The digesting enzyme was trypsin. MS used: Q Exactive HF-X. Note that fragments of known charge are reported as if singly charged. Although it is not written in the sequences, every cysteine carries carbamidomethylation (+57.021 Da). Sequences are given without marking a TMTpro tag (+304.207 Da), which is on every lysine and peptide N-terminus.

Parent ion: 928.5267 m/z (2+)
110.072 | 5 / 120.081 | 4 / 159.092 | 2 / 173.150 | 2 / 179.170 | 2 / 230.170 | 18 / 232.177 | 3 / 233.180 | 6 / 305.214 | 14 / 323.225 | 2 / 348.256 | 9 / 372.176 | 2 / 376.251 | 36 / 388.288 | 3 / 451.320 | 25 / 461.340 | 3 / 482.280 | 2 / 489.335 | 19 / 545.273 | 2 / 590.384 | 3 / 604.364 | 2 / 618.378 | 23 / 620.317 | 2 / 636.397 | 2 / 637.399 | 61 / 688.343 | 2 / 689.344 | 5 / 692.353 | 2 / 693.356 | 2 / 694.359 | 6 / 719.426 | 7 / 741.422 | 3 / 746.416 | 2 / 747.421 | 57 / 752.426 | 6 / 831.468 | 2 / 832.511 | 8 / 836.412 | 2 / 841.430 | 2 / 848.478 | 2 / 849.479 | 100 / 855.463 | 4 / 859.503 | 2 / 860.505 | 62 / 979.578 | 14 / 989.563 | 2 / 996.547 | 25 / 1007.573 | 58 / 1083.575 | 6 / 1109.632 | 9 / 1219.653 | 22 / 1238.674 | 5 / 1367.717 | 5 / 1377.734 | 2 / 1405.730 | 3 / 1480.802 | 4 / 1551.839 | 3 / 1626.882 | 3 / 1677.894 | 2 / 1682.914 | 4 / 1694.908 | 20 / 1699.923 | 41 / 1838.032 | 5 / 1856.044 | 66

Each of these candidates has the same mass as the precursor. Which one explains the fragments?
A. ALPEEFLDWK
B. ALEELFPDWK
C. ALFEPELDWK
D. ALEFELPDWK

B, which is ALEELFPDWK. b and y ions matched: 9 for A, 17 for B, 10 for C and 13 for D.

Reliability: 0.99
Peak annotations:
imm(F)	120.081
imm(W)	159.092
cleaved tag	305.214
a1	348.256
internal-LEE	372.176
b1	376.251
y1	451.320
a2	461.340
b2	489.335
a3	590.384
b3	618.378
y2	637.399
a4	719.426
b4	747.421
y3	752.426
y4-H2O	831.468
a5	832.511
y4	849.479
b5	860.505
a6	979.578
b6-H2O	989.563
y5	996.547
b6	1007.573
y6	1109.632
b8	1219.653
y7	1238.674
y8	1367.717
a9	1377.734
b9	1405.730
y9	1480.802
precursor	1856.044